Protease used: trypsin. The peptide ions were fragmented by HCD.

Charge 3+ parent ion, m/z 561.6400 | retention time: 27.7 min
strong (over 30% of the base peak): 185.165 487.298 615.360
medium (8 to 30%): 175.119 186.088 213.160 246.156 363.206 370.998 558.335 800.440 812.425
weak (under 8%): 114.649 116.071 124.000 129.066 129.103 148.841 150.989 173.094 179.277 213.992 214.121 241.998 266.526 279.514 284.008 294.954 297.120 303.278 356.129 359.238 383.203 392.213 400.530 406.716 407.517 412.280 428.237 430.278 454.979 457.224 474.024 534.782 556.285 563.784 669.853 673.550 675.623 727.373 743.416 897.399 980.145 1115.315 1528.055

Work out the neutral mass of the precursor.
1681.898 Da. Working: subtract the proton mass 1.00728 from the m/z, then multiply by 3.

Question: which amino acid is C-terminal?
Arginine, written R.

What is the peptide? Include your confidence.
  VIDKGAGGGGAGQGAGALAR	90%

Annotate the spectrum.
int. GA (129.07) | y1 (175.12) | a2 (185.17) | int. GQ (186.09) | b2 (213.16) | y2 (246.16) | y3 (359.24) | y9-17^2+ (392.21) | b10^2+ (406.72) | y4 (430.28) | y5 (487.30) | y6 (558.34) | y7 (615.36) | y17-17^2+ (669.85) | y8 (743.42) | y9 (800.44) | b10 (812.43)

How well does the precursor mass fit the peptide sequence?
m/z calculated: 561.6359. Resulting error: +7.2 ppm.

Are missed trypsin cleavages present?
Missed cleavages: 1; C-terminal to K4.

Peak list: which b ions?
b2 and b10.

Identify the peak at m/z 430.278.
The peak at m/z 430.278 is the ion y4, which here means the last 4 residues (ALAR), charge 1+.